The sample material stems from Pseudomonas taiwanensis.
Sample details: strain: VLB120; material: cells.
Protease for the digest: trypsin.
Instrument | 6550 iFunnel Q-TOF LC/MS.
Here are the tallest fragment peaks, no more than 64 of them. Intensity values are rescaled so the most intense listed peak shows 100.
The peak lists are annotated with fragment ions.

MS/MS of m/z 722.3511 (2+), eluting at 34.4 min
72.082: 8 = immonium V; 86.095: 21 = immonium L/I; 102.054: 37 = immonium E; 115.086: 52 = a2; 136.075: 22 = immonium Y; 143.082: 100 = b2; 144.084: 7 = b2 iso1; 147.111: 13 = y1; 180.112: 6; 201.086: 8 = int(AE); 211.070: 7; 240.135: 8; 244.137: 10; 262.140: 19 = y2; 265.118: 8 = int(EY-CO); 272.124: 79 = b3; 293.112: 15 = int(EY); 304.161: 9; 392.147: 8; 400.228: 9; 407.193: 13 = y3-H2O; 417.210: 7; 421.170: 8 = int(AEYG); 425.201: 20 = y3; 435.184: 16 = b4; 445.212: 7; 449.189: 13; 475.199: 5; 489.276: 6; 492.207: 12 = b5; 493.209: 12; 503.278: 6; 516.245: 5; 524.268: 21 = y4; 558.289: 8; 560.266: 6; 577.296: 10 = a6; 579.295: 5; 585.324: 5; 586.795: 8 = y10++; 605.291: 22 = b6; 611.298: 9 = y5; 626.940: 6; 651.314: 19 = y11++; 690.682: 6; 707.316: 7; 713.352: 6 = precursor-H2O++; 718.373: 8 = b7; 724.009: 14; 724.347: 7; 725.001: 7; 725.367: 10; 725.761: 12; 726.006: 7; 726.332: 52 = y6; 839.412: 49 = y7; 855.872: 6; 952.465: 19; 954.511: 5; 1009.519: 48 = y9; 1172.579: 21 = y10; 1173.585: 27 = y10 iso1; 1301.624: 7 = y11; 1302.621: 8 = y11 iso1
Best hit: AAEYGLIDSVYDK (prob. 99%)
Theoretical neutral mass: 1442.6929 Da
Precursor mass error: -3.7 ppm
Protein: ATP-dependent Clp protease proteolytic subunit (clpP, A0A7L9GA67)
Location: 196-208
Organism: Pseudomonas taiwanensis
Order not fixed by the main ion series: none